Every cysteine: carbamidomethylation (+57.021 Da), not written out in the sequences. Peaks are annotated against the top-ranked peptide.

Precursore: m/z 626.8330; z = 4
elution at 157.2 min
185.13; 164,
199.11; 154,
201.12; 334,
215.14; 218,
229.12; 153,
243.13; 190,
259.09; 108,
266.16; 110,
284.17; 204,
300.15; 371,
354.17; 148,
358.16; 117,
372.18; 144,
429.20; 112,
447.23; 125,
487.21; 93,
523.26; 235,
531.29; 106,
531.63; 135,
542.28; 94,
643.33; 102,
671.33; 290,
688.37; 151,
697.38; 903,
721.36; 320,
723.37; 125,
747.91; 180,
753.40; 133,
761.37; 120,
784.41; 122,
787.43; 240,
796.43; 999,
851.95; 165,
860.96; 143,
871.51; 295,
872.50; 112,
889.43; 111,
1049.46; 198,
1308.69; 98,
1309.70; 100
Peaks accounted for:
b2	185.13
int. PT	199.11
int. DL-28	201.12
int. LT	215.14
int. DL	229.12
int. LE	243.13
int. EE	259.09
y2-18	266.16
y2	284.17
b3	300.15
int. LEE-18	354.17
int. DLE	358.16
int. LEE	372.18
int. ADLE	429.20
y3	447.23
int. PGRPD	523.26
y14(3+)	531.29
y14(3+)+i	531.63
b5	542.28
a6	643.33
b6	671.33
y12-18(2+)	688.37
y12(2+)	697.38
y13(2+)	747.91
b7	784.41
y14-18(2+)	787.43
y14(2+)	796.43
y15-18(2+)	851.95
y15(2+)	860.96
y7	871.51
Possible peptides:
#1 LADLEELEPTPGRPDPLTLYHK (0.99)
PTMs: none
Chemical formula: C113H178N28O36
Theoretical neutral mass: 2503.2959 Da
Precursor mass error: +2.8 ppm
Organism: Homo sapiens

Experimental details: Organism of origin: Homo sapiens. Experimental condition: material: peripheral blood mononuclear cell nuclear extract; treatment: none (nuclear proteome); extract: nuclear extract, FASP digest; method: label-free, SAX fractionation; fraction: SAX pH 4. Fragmentation: HCD.